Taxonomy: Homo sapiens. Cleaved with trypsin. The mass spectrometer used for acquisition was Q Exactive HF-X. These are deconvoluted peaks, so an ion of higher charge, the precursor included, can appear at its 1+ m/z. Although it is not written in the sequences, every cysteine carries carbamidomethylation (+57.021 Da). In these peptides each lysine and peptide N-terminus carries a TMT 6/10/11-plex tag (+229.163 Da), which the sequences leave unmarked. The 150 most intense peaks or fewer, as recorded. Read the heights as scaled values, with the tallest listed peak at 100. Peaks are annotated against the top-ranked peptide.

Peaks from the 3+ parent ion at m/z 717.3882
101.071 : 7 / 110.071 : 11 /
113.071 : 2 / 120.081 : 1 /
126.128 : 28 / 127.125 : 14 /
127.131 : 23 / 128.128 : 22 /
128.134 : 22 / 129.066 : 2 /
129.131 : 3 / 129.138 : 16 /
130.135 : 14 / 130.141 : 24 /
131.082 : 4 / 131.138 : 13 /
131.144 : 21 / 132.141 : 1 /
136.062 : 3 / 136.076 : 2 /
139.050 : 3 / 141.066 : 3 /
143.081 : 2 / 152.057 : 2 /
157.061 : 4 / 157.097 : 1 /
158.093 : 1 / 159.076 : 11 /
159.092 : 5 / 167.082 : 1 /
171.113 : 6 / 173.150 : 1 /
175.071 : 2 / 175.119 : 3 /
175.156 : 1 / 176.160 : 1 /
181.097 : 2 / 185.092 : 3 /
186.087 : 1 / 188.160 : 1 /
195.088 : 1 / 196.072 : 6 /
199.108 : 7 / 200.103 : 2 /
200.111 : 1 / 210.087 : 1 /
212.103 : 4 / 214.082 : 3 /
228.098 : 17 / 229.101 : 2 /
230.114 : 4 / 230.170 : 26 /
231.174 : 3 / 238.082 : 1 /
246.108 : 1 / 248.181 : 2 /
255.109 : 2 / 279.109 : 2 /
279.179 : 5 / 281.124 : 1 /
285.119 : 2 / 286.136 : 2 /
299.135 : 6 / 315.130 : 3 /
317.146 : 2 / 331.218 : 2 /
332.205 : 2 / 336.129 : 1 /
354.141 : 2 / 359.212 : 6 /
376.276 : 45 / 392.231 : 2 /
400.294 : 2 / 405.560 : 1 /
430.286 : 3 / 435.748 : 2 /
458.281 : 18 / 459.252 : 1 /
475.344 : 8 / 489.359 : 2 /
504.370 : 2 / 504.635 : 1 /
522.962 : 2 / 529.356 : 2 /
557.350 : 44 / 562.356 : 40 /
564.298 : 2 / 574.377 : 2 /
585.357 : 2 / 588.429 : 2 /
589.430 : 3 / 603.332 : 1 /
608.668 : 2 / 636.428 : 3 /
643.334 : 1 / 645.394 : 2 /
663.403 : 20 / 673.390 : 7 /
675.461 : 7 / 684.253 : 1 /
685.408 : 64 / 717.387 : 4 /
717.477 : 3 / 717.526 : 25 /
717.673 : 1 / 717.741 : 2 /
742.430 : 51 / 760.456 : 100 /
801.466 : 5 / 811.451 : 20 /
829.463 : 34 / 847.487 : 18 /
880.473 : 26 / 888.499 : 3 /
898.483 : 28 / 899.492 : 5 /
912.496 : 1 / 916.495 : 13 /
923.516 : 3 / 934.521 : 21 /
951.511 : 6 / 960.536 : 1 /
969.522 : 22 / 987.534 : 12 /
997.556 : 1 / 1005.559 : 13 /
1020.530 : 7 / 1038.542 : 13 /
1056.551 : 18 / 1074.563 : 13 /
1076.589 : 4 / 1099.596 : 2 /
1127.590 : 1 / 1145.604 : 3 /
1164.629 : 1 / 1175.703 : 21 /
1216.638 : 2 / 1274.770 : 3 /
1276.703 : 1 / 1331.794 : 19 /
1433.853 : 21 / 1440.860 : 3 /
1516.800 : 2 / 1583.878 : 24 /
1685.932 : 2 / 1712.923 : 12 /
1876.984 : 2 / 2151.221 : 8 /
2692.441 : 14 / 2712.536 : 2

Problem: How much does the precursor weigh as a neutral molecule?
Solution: M = (m/z − 1.00728) × 3 = 2149.143 Da.

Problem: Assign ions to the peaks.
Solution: 376.276 = y1 +K, 562.356 = y2 +W, 663.403 = y3 +T, 332.205 = y3^2, 760.456 = y4 +P, 847.487 = y5 +S, 934.521 = y6 +S, 1005.559 = y7 +A, 1076.589 = y8 +A, 359.212 = b1 +E, 458.281 = b2 +V, 557.350 = b3 +V, 685.408 = b4 +Q, 742.430 = b5 +G, 829.463 = b6 +S, 916.495 = b7 +S, 987.534 = b8 +A, 1074.563 = b9 +S, 1145.604 = b10 +A, 1216.638 = b11 +A, 645.394 = y3-18, 459.252 = y6-17^2, 811.451 = b6-18, 898.483 = b7-18, 969.522 = b8-18, 1056.551 = b9-18, 1127.590 = b10-18, 331.218 = a1, 430.286 = a2, 529.356 = a3, 801.466 = a6, 888.499 = a7, 717.387 = parent^3, 131.082 = int SA-28, 141.066 = int SA-18, 143.081 = int AA, 157.061 = int SS-18, 157.097 = int SP-28, 158.093 = int QG-28, 159.076 = int SA, 167.082 = int SP-18, 171.113 = int PT-28, 175.071 = int SS, 181.097 = int PT-18, 185.092 = int SP, 186.087 = int QG, 199.108 = int PT, 212.103 = int ASA-18, 228.098 = int SSA-18, 230.114 = int ASA, 246.108 = int SSA, 317.146 = int SASA, 101.071 = Q immonium, 159.092 = W immonium, 230.170 = tag ion, 126.128 = tag reporter, 127.125 = tag reporter, 127.131 = tag reporter, 128.128 = tag reporter, 128.134 = tag reporter, 129.131 = tag reporter, 129.138 = tag reporter, 130.135 = tag reporter, 130.141 = tag reporter, 131.138 = tag reporter, 131.144 = tag reporter, 132.141 = tag reporter+i, 200.111 = int PT+i, 229.101 = int SSA-18+i, 231.174 = tag ion+i, 899.492 = b7-18+i

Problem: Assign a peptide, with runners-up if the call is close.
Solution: EVVQGSSASAASSPTWK
Conf.: 99%

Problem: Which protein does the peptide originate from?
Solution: Beta/gamma crystallin domain-containing protein 2 (CRYBG2, Q8N1P7), residues 479 to 495.

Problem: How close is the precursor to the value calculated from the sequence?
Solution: Computed m/z 717.3880, giving +0.3 ppm error.